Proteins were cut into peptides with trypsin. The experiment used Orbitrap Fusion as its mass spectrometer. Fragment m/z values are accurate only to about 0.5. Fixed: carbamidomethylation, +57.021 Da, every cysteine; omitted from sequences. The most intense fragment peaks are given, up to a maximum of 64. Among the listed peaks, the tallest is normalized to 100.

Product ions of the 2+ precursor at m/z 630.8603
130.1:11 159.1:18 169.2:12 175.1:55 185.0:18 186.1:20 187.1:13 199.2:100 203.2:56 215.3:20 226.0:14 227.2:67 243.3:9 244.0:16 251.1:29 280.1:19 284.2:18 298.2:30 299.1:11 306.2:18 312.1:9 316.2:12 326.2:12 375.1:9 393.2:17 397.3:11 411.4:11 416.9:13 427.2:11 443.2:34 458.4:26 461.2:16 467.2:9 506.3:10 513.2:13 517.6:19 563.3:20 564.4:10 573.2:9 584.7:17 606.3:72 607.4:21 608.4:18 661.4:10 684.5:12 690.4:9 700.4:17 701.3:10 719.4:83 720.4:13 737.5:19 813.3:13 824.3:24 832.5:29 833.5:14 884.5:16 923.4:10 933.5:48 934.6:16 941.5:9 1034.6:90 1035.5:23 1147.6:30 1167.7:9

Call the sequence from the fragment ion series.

With m/z 630.8603 and charge 2+, the precursor has a neutral mass of 1259.706 Da.

In the y series, reading runs from the C-terminus and begins at water plus a proton (19.018):
y1 175.1: +156.1 = R
y2 306.2: +131.1 = M
y3 443.2: +137.0 = H
y4 606.3: +163.1 = Y
y5 719.4: +113.1 = L/I
y6 832.5: +113.1 = L/I
y7 933.5: +101.0 = T
y8 1034.6: +101.1 = T
y9 1147.6: +113.0 = L/I
Last y -> MH+ (whole peptide): 113.1 = L/I

The peptide matched here is ILTTLLYHMR; its mass is calculated as 1259.706 Da. The steps do not tell L from I, so the letters chosen there are not shown by the ladders.

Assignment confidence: 99%
What each peak is: {"175.1": "y1", "199.2": "a2", "227.2": "b2", "306.2": "y2", "416.9": "y6(2+)", "443.2": "y3", "606.3": "y4", "607.4": "y4 iso1", "719.4": "y5", "720.4": "y5 iso1", "832.5": "y6", "833.5": "y6 iso1", "933.5": "y7", "934.6": "y7 iso1", "1034.6": "y8", "1035.5": "y8 iso1", "1147.6": "y9"}